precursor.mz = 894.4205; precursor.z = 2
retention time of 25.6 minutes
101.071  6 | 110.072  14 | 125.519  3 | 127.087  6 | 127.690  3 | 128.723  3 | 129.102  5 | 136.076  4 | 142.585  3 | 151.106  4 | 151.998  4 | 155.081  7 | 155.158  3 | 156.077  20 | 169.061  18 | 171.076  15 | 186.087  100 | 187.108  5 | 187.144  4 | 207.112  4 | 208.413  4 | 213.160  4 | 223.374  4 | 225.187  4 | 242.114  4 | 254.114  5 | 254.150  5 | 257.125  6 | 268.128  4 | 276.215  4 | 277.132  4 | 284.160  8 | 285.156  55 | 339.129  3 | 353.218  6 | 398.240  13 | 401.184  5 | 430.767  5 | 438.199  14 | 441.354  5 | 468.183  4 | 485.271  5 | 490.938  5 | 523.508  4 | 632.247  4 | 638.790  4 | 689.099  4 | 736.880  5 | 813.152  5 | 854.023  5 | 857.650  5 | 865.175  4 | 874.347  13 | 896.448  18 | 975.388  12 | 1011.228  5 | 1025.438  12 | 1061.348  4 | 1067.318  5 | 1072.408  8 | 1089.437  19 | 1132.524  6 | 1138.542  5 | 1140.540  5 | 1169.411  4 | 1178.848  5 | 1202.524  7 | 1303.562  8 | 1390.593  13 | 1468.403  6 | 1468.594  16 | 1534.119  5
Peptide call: GQVLSTINTNQM(ox)NNTH 99%
Organism: Homo sapiens; Residues the ladder does not order: G1-Q2, N10-Q11, M12-N14
Explained peaks: 156.077 y1 +H; 257.125 y2 +T; 632.247 y5 +M(ox)NN; 874.347 y7 +NQ; 975.388 y8 +T; 1089.437 y9 +N; 1202.524 y10 +I; 1303.562 y11 +T; 1390.593 y12 +S; 186.087 b2 +GQ; 285.156 b3 +V; 398.240 b4 +L; 485.271 b5 +S; 468.183 y4-NH3; 1025.438 y9-CH4SO; 1072.408 y9-NH3; 169.061 b2-NH3; 268.128 b3-NH3; 213.160 internal VL; 101.071 immonium Q; 110.072 immonium H

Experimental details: The sample was prepared from Homo sapiens. Which fragmentation method? HCD.